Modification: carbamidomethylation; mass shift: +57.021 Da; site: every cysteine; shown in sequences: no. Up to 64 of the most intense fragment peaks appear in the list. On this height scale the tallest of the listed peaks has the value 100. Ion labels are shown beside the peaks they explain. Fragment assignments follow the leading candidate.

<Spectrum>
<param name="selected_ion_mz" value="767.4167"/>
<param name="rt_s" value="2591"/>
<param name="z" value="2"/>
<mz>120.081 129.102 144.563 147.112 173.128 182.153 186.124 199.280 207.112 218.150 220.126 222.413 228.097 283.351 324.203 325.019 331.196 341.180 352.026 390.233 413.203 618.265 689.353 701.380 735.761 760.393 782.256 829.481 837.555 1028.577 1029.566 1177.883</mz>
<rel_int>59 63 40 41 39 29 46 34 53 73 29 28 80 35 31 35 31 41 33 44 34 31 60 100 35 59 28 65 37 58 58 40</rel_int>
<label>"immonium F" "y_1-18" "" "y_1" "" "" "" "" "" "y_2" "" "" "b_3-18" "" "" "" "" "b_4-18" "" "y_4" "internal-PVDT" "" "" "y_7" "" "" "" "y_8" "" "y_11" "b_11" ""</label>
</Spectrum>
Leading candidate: ASSIFGAAKPVDTAAK (prob. 90%)
Modifications: none
Formula: C68H112N18O22
Theoretical neutral mass: 1532.8199 Da
Error: -0.7 ppm
Backbone bonds with an ion: 7 of 15
Measured neutral mass: 1532.819 Da
Stretches of unproven order: A1-F5, G6-A8, P10-V11, T13-A14

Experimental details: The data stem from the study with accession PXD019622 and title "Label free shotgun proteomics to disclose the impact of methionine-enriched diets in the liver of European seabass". Source organism: Dicentrarchus labrax. Sample conditions: material: liver; time: 85 days of feeding. Digestion of the proteins employed trypsin. Mass spectrometer used: Q Exactive.